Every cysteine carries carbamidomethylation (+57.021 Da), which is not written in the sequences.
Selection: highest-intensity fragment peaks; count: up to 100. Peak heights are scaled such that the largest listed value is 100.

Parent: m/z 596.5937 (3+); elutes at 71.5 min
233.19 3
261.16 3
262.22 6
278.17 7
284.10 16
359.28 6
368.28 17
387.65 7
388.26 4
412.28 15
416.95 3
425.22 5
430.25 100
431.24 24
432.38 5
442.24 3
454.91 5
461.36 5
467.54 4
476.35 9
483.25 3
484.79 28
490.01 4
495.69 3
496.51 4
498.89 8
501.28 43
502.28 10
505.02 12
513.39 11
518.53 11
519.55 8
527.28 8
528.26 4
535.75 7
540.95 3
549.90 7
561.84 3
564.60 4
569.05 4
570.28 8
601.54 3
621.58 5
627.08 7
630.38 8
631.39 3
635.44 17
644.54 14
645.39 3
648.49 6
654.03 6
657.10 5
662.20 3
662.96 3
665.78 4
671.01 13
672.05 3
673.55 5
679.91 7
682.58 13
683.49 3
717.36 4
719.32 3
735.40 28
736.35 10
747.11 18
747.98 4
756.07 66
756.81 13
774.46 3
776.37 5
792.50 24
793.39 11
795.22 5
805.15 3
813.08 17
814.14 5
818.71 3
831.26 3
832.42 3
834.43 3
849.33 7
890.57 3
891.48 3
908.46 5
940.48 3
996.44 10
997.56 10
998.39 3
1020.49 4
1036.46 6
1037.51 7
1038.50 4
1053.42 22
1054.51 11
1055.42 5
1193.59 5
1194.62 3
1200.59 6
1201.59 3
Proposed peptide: YNFGHDDFGFSAPADK 99%
Modified residues: none
Elemental formula: C82H106N20O26
Calculated monoisotopic mass: 1786.7587 Da
Cleavages seen: 10 of 15
From protein: transketolase (tktA, Q600M4)
Position in protein: 579-594
Organism: Mesomycoplasma hyopneumoniae
Neutral mass: 1786.759 Da
Order not fixed by the main ion series: G4-D7, P13-A14, D15-K16
Fragment ions:
262.22  y2+
278.17  b2+
412.28  y4-H2O+
425.22  b3+
430.25  y4+
431.24  y4+ 13C
483.25  y5-H2O+
501.28  y5+
502.28  y5+ 13C
570.28  y6-H2O+
635.44  b11-H2O++
644.54  b11++
671.01  b12-H2O++
682.58  y13++
735.40  y7+
736.35  y7+ 13C
756.07  y14++
792.50  y8+
793.39  y8+ 13C
813.08  y15++
849.33  b7+
996.44  b8+
1053.42  b9+
1200.59  b10+
1201.59  b10+ 13C

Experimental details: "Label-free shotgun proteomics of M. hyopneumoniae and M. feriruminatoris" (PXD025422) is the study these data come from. Species in the dataset: Mesomycoplasma hyopneumoniae 232 and Mycoplasma feriruminatoris. The proteins had been digested by trypsin. The instrument was LTQ Orbitrap Velos, and the fragmentation method was CID. Fragments were measured at unit resolution, so match them within 0.5 m/z.